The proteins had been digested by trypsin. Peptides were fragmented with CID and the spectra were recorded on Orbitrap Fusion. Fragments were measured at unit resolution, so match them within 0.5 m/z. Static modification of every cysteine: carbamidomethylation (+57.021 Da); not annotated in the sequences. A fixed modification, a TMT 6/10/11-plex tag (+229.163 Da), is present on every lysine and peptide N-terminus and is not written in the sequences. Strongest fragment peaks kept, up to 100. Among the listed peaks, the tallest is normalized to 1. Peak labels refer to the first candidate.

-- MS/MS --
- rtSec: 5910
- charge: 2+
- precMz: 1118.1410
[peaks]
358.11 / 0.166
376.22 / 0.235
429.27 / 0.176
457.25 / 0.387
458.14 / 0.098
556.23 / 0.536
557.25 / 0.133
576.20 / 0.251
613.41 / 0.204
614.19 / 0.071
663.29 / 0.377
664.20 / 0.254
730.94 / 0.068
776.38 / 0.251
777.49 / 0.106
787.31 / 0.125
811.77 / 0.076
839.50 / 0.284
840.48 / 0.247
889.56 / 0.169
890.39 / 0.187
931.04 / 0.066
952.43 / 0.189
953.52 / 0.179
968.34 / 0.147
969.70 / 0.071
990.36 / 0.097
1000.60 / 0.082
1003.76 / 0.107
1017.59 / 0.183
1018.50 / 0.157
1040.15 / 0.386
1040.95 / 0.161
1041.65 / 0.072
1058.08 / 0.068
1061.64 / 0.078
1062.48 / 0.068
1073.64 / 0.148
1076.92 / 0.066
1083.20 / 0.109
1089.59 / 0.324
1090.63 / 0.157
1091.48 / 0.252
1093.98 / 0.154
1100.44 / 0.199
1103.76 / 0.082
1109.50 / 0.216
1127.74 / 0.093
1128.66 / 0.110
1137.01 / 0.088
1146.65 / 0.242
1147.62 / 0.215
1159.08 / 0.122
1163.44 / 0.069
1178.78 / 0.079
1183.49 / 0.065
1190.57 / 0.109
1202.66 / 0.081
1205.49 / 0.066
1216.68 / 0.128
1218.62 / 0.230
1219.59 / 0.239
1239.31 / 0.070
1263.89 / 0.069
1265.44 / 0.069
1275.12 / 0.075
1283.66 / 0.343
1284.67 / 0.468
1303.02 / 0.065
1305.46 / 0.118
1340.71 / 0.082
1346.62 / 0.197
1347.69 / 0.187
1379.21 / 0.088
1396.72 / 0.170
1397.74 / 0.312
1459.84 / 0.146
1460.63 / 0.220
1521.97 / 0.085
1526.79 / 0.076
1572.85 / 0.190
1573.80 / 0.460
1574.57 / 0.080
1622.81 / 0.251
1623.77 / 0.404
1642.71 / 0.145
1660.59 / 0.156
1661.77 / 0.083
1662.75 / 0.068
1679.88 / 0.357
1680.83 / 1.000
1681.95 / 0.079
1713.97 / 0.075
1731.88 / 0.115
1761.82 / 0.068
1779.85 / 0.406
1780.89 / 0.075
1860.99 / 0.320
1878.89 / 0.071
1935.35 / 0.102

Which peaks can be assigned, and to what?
{"y_1 +K": 376.22, "y_3 +AE": 576.20, "y_4 +S": 663.29, "y_5 +L": 776.38, "y_6 +L": 889.56, "y_7 +Q": 1017.59, "y_8 +E": 1146.65, "y_9 +H": 1283.66, "y_10 +L": 1396.72, "y_12 +PE": 1622.81, "y_12++": 811.77, "y_13 +G": 1679.88, "b_2 +AG": 358.11, "b_3 +V": 457.25, "b_4 +V": 556.23, "b_5 +G": 613.41, "b_7 +PE": 839.50, "b_8 +L": 952.43, "b_9 +H": 1089.59, "b_10 +E": 1218.62, "b_11 +Q": 1346.62, "b_12 +L": 1459.84, "b_13 +L": 1572.85, "y_7-NH3": 1000.60, "y_14-NH3": 1761.82, "y_15-NH3": 1860.99, "b_15-NH3": 1713.97, "a_3": 429.27, "a_9": 1061.64, "b_3 M+1": 458.14, "b_4 M+1": 557.25, "y_5 M+1": 777.49, "b_9 M+1": 1090.63, "y_8 M+1": 1147.62, "b_11 M+1": 1347.69}

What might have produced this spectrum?
AGVVGPELHEQLLSAEK (firm, 99%)